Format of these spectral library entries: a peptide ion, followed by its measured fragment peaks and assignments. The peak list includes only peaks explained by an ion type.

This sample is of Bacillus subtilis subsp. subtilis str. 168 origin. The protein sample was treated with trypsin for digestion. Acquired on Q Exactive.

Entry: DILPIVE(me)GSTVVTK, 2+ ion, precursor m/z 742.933
(147.112, 534) <y1>
(183.149, 8779) <int(LP-CO)>
(201.123, 10000) <a2>
(211.144, 7710) <int(LP)>
(229.118, 9429) <b2>
(248.161, 589) <y2>
(310.212, 1730) <int(PIV)>
(347.225, 593) <y3>
(691.397, 2103) <y7>
(834.452, 2842) <y8>
(933.521, 5171) <y9>
(1046.598, 679) <y10>
(1143.662, 6919) <y11>
Est. probability: 0.90

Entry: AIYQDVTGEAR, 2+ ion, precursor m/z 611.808
(136.076, 10000) <Y immonium>
(157.134, 4802) <a2>
(185.129, 1772) <b2>
(246.156, 1614) <y2>
(292.130, 2284) <int(YQ)>
(348.192, 1302) <b3>
(407.156, 889) <int(YQD)>
(429.210, 883) <y8-H2O^2>
(533.269, 2432) <y5>
(632.342, 1055) <y6>
(747.370, 5195) <y7>
(858.409, 1086) <y8-NH3>
(875.418, 2152) <y8>
(1038.488, 4128) <y9>
Est. probability: 0.99

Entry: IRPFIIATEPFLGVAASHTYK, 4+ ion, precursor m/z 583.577
(102.055, 1499) <E immonium>
(110.072, 589) <H immonium>
(120.081, 4382) <F immonium>
(129.103, 1224) <y1-H2O>
(130.086, 479) <y1-NH3>
(136.076, 451) <Y immonium>
(145.097, 407) <int(AT-CO)>
(147.113, 1321) <y1>
(155.081, 1270) <int(AT-H2O)>
(157.133, 2223) <int(IA-CO)>
(171.113, 313) <int(LG)>
(173.092, 776) <int(AT)>
(175.120, 404) <b3-H2O^2>
(185.129, 1829) <int(IA)>
(203.103, 1100) <int(TE-CO)>
(213.087, 403) <int(TE-H2O)>
(217.134, 5938) <int(PF-CO)>
(231.098, 717) <int(TE)>
(233.165, 898) <int(FI-CO)>
(245.128, 6475) <int(PF)>
(253.166, 1744) <b2-NH3>
(261.158, 827) <int(FI)>
(270.192, 1406) <b2>
(358.214, 1954) <int(PFI)>
(411.224, 548) <y3>
(415.234, 908) <int(PFLG)>
(514.312, 4028) <b4>
(548.290, 536) <y4>
(599.404, 3555) <a5>
(627.399, 10000) <b5>
(635.319, 1301) <y5>
(706.354, 1667) <y6>
(712.485, 986) <a6>
(740.484, 3345) <b6>
(777.387, 4004) <y7>
(811.518, 1550) <b7>
(876.455, 930) <y8>
(894.550, 682) <b8-H2O>
(912.566, 356) <b8>
(915.462, 430) <y9-H2O>
(933.483, 5562) <y9>
(1041.597, 527) <b9>
(1046.562, 2440) <y10>
(1193.619, 518) <y11>
(1290.687, 1675) <y12>
Est. probability: 0.99